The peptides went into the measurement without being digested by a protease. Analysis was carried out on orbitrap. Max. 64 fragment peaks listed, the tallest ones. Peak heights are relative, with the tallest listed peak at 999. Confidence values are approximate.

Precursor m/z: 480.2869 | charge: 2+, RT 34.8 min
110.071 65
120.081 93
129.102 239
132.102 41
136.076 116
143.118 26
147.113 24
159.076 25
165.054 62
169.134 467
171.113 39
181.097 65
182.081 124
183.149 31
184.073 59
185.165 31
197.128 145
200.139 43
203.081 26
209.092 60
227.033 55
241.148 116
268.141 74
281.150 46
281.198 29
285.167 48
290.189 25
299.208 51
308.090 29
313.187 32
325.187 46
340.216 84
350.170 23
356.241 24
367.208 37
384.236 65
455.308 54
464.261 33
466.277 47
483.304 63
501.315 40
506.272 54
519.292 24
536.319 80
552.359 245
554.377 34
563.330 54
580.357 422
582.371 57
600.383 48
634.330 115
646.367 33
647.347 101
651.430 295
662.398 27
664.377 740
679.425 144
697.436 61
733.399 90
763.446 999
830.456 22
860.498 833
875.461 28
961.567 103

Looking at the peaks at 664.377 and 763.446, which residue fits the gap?
With a residue mass of 99.068, valine (V) matches the gap of 99.069.

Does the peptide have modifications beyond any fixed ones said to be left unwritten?
No, there is none to report.

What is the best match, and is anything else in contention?
VPVQRVVY (99%)

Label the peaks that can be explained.
y1 at 182.081, y2 at 281.150, y4 at 536.319, y5 at 664.377, y6 at 763.446, y7 at 860.498, b2 at 197.128, b5 at 580.357, b6 at 679.425, b6^2 at 340.216, y4-17 at 519.292, y5-17 at 647.347, b5-17 at 563.330, b6-17 at 662.398, a2 at 169.134, a5 at 552.359, a6 at 651.430, int. QR at 285.167, int. PVQ at 325.187, int. VQR at 384.236, int. VQRV at 483.304, immonium Y at 136.076

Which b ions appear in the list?
b2, b5 and b6.